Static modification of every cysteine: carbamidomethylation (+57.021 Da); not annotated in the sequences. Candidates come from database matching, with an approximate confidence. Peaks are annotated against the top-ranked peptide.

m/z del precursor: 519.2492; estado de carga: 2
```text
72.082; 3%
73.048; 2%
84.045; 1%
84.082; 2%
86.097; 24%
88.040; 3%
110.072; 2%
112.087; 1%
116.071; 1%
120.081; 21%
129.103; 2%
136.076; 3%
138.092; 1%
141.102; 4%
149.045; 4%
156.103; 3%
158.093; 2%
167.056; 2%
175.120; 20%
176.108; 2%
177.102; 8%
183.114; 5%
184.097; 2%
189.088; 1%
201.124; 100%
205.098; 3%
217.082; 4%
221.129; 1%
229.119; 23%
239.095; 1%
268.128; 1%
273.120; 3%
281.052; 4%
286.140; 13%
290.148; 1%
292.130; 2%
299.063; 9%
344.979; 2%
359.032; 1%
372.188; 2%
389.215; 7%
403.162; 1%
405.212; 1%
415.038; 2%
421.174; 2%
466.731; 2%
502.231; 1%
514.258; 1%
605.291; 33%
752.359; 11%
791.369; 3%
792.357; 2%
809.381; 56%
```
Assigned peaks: 72.082 = imm. V, 84.045 = imm. E-H2O, 86.097 = imm. L/I, 88.040 = a(1)+, 112.087 = imm. R-NH3, 120.081 = imm. F, 158.093 = y(1)-NH3+, 175.120 = y(1)+, 177.102 = GF-CO internal, 189.088 = SE-CO internal, 201.124 = a(2)+, 205.098 = GF internal, 217.082 = SE internal, 229.119 = b(2)+, 268.128 = b(3)-H2O+, 273.120 = y(2)-NH3+, 286.140 = b(3)+, 290.148 = y(2)+, 292.130 = GFS internal, 372.188 = y(3)-NH3+, 389.215 = y(3)+, 405.212 = LGFS internal, 421.174 = GFSE internal, 502.231 = b(5)-H2O+, 605.291 = y(5)+, 752.359 = y(6)+, 791.369 = y(7)-H2O+, 792.357 = y(7)-NH3+, 809.381 = y(7)+
Plausible peptides: {"DLGFSEVDR": "99%"}
Mods: none; Calculated mass: 1036.4825 Da; Explained intensity: 86%; Cleavages seen: 6 of 8; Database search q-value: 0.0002; Precursor neutral mass: 1036.484 Da

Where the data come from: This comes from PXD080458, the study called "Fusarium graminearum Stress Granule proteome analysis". Sample organism: Fusarium graminearum. Stress granule-enriched fraction separated by SDS-PAGE; bands excised and trypsin digested; EASY-nLC-1000 with PepMap C18, 90 min gradient; Q Exactive, positive mode, data-dependent top-10 HCD. Experimental condition: extract: stress granule-enriched fraction. The proteins were cleaved with trypsin. The experiment used Q Exactive as its mass spectrometer.